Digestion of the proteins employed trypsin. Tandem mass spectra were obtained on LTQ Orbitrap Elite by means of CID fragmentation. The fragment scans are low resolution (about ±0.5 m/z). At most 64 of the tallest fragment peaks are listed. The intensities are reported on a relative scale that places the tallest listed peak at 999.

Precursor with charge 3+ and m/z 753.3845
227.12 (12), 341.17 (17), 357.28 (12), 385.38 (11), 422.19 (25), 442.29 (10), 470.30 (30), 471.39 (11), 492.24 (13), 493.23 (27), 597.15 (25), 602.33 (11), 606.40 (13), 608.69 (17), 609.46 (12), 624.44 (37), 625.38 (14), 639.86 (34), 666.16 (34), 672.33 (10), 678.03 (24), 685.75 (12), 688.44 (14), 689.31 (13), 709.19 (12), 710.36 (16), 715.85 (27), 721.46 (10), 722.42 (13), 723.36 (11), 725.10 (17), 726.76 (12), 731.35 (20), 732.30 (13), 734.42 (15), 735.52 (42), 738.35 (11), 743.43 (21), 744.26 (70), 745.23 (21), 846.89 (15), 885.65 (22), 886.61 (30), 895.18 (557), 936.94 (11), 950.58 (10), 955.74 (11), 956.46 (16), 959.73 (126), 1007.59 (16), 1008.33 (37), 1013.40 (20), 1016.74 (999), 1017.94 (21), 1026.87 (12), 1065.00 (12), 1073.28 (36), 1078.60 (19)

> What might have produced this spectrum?
IINEPTAAALAFGEDKNPGDSK (confidence 99%)

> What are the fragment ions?
y18++ at 895.18, y19++ at 959.73, y20++ at 1016.74, y20+++ at 678.03, y21++ at 1073.28, b4 at 470.30, b4 isotope at 471.39